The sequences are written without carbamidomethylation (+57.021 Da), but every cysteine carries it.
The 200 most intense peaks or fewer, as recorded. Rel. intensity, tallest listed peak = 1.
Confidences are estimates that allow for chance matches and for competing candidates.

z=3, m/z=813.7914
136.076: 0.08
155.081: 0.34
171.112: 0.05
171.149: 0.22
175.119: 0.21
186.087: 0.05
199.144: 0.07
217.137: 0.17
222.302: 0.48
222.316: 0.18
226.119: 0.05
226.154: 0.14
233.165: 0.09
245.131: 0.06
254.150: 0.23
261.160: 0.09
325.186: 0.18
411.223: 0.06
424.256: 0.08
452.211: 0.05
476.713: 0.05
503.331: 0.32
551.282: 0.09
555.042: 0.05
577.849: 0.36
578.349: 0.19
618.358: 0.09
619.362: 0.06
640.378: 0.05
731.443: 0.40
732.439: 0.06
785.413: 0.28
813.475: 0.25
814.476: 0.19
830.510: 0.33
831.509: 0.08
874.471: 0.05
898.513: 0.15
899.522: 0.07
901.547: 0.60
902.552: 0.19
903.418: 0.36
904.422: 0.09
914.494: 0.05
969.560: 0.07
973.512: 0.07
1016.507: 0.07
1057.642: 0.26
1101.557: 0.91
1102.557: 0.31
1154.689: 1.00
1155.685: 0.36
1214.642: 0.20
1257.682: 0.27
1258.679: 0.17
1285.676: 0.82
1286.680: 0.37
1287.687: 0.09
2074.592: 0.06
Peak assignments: 1154.69 = y11, 1101.56 = b9, 1285.68 = b11, 901.55 = y8, 731.44 = y6, 1286.68 = b11+i, 577.85 = y11^2, 1155.69 = y11+i, 155.08 = internal PG, 830.51 = y7, 503.33 = y4, 1102.56 = b9+i, 1257.68 = a11, 1057.64 = y10, 254.15 = internal PGV, 171.15 = a2, 175.12 = y1, 1214.64 = b10, 578.35 = y11^2+i, 902.55 = y8+i, 325.19 = internal APGV, 1258.68 = a11+i, 618.36 = y5, 1287.69 = b11+2i, 551.28 = b9^2, 424.26 = internal PGVAV, 831.51 = y7+i, 136.08 = immonium Y, 199.14 = b2, 619.36 = y5+i, 171.11 = internal VA, 226.12 = internal APG
Best match: VVYEREPLDLAPGVAVIDSLKR
Reliability: near certain, 99%
Precursor mass error: -0.4 ppm
Bond coverage: 11 of 21
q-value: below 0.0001
Observed mass: 2438.352 Da

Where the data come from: The sample originates from Cajanus cajan. Proteins were cut into peptides with trypsin. MS used: Q Exactive HF.